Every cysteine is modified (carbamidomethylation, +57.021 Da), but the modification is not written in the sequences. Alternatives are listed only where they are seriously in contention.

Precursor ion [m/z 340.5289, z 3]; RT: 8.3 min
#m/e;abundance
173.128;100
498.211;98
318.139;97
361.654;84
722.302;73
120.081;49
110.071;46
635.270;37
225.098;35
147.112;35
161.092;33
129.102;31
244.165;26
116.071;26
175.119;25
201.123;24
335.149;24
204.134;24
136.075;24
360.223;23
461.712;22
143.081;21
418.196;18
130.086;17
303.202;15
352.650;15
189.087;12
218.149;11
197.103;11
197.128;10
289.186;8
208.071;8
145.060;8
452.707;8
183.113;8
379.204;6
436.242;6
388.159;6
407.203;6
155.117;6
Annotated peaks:
| m/z | ion |
|---|---|
| 129.102 | y1-18 |
| 130.086 | y1-17 |
| 147.112 | y1 |
| 204.134 | y2 |
| 303.202 | y3 |
Candidate: KTEASSLVGK (highly likely)
Mods: none | Theoretical neutral mass: 1018.5659 Da | Bonds covered: 3 of 9 | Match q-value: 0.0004 | Neutral mass: 1018.565 Da | Order not shown by the fragments: K1-L7

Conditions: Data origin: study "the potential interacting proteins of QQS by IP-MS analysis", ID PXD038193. The sample originates from Arabidopsis thaliana. The sample: material: anthers; time: flower stage 12-15; genotype: wild type; extract: anti-FLAG immunoprecipitation. Proteins were subjected to digestion with trypsin. The instrument was LTQ, and the fragmentation method was HCD.